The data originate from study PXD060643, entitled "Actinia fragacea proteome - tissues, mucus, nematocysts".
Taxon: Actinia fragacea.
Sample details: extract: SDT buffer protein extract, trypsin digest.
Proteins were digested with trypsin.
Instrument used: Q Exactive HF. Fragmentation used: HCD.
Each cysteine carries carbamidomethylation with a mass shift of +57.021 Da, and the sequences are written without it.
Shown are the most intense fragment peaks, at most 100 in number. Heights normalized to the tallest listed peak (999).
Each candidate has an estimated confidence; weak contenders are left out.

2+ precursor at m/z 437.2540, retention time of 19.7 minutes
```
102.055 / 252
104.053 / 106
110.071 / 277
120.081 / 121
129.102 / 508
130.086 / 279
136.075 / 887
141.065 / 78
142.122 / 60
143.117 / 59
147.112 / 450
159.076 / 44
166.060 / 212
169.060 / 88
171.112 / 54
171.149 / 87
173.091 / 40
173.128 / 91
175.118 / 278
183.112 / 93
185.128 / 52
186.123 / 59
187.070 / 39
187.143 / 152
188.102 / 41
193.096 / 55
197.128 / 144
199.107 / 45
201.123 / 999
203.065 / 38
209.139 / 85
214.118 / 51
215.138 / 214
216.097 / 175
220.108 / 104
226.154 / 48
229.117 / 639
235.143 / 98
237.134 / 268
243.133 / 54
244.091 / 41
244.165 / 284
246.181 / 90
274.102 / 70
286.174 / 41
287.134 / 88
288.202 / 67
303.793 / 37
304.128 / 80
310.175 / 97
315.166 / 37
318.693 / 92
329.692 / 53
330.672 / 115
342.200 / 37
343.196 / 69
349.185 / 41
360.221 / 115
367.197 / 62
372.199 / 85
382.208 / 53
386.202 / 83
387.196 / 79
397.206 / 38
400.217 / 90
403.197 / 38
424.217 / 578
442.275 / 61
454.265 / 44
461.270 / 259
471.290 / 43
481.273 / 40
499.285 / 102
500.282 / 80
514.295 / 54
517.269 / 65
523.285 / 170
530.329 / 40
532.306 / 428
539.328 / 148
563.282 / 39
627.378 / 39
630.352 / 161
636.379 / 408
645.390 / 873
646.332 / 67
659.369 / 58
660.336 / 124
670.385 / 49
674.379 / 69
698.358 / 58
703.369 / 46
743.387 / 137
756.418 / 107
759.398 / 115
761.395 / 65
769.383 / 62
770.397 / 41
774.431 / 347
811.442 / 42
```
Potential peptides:
  VELATNVK | 99%
Modified residues: none
Chemical formula: C38H68N10O13
Calculated monoisotopic mass: 872.4967 Da
Precursor error: -3.8 ppm
Bonds covered: 7 of 7
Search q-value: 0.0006
Observed mass: 872.493 Da
Stretches of unproven order: none
Matched peaks: 102.055 = E immonium; 129.102 = y1-H2O; 130.086 = y1-NH3; 147.112 = y1; 201.123 = a2; 229.117 = b2; 246.181 = y2; 286.174 = internal LAT; 287.134 = internal ATN; 315.166 = internal TNV; 342.200 = b3; 343.196 = y3-NH3; 360.221 = y3; 386.202 = internal ATNV; 400.217 = internal LATN; 461.270 = y4; 532.306 = y5; 627.378 = y6-H2O; 645.390 = y6; 756.418 = y7-H2O; 774.431 = y7